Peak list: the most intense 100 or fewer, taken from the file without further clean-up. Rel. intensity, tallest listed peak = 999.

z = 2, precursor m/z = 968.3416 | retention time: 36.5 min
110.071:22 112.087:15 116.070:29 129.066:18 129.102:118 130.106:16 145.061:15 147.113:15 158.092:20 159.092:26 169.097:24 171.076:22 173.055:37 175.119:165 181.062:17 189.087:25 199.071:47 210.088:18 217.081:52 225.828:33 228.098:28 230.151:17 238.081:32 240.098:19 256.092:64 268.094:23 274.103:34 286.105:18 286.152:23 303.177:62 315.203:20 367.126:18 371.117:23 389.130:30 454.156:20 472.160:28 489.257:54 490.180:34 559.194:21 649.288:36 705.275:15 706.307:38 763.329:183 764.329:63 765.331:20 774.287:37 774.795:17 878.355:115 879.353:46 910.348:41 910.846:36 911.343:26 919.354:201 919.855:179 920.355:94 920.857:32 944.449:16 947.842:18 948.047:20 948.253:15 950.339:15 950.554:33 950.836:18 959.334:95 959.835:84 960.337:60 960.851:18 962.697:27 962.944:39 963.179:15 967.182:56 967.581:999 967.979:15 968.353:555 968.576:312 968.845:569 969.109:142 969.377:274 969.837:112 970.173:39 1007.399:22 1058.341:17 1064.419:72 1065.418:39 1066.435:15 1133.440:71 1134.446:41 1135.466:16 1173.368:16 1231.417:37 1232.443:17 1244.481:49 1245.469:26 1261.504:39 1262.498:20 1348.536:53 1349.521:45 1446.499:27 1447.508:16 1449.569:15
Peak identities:
y1+ +R 175.12
y2+ +Q 303.18
y3+ +W 489.26
y4+ +C[+57.0215] 649.29
y5+ +G 706.31
y6+ +G 763.33
y7+ +D 878.36
y8+ +E 1007.40
y9+ +G 1064.42
y10+ +S[+79.9663] 1231.42
y12+ +SQ 1446.50
y13++ +T 774.29
b2+ +DG 173.06
b3+ +T 274.10
b4+ +D 389.13
b5+ +T 490.18
b7+ +SQ 705.28
b10+ +S[+79.9663]GE 1058.34
b11+ +D 1173.37
y1-NH3+ 158.09
y2-NH3+ 286.15
y10-H3PO4+ 1133.44
y11-H3PO4+ 1261.50
y12-H3PO4+ 1348.54
y13-H3PO4+ 1449.57
b3-H2O+ 256.09
b4-H2O+ 371.12
b6-H2O+ 559.19
a2+ 145.06
p-H3PO4++ 919.35
p-H2O++ 959.33
int(TS-H2O) 171.08
int(TS) 189.09
int(TD-H2O) 199.07
int(TD) 217.08
imm(R-NH3) 112.09
imm(W) 159.09
y6+ 13C 764.33
y6+ 13C2 765.33
y13++ 13C 774.80
y7+ 13C 879.35
p-H3PO4++ 13C 919.86
p-H3PO4++ 13C2 920.36
p-H3PO4++ 13C3 920.86
p-H2O++ 13C 959.84
p-H2O++ 13C2 960.34
y9+ 13C 1065.42
y10-H3PO4+ 13C 1134.45
y11-H3PO4+ 13C 1262.50
y12+ 13C 1447.51
Likeliest peptide: DGTDTSQS[+79.9663]GEDGGC[+57.0215]WQR (99%)
Modifications: phosphorylation on S8 and carbamidomethylation on C14; Formula: C71H107N24O36PS; Monoisotopic mass: 1934.6738 Da; Intensity explained: 38%; Bond coverage: 14 of 16; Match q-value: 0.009; Taxon: Homo sapiens; Precursor neutral mass: 1934.669 Da; Order taken from the database: D1-G2, S6-Q7

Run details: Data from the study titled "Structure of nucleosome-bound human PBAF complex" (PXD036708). The biological source of the sample is Homo sapiens. Sample conditions: strain: Expi293F; material: purified recombinant PBAF complex bound to acetylated nucleosome; treatment: DSS cross-linking with ADP-BeF3. The peptides result from digestion with trypsin. Note that the data were acquired on Q Exactive with HCD fragmentation.